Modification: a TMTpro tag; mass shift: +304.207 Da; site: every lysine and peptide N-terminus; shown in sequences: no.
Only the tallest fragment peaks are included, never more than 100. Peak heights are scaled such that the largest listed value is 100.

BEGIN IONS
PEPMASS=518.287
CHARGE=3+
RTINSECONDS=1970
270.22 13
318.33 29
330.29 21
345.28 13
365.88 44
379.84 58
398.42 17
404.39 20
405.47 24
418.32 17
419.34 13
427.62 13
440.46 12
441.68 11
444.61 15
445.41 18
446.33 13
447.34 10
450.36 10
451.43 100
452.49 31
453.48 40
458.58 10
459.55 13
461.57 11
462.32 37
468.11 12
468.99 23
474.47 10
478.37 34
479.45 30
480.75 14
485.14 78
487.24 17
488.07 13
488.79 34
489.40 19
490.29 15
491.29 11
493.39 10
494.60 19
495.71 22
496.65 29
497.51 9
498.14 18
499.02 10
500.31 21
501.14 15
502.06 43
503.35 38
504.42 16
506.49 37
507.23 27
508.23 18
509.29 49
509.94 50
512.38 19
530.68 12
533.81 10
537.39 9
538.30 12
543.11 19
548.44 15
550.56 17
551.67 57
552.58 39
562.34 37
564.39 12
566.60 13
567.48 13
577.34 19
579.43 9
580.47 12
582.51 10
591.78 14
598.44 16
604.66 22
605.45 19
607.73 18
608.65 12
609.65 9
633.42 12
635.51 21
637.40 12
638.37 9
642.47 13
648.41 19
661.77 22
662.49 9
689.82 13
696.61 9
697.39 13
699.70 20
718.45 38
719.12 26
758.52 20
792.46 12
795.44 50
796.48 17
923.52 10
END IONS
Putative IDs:
* EQPVFAMTGLR (prob. 90%)
Modifications: only the fixed ones; Calculated monoisotopic mass: 1551.8404 Da; Explained intensity: 13%; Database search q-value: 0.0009; Measured neutral mass: 1551.839 Da; Residues whose order the peaks leave open: E1-Q2, P3-V4, M7-T8, L10-R11
Peak labels:
  345.28 y3 +GLR
  577.34 y5 +MT
  648.41 y6 +A
  795.44 y7 +F
  398.42 y7++
  562.34 b2 +EQ
  758.52 b4 +PV
  453.48 b5++ +F
  488.79 b6++ +A
  633.42 b9++ +MTG
  796.48 y7 isotope

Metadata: Origin (species): Homo sapiens. HEK293T cells were subjected to Torin1 treatment or withdrawal of single amino acids, and newly synthesized proteins were labelled with azidohomoalanine, enriched on streptavidin and quantified by TMTpro 16plex. Recorded for this sample: strain: HEK293T; material: cultured cells; extract: AHA-labelled newly synthesized proteins, streptavidin enrichment. Digested with trypsin. Fragmentation: CID; instrument: Orbitrap Fusion Lumos. MS2 resolution: low (0.5 m/z tolerance).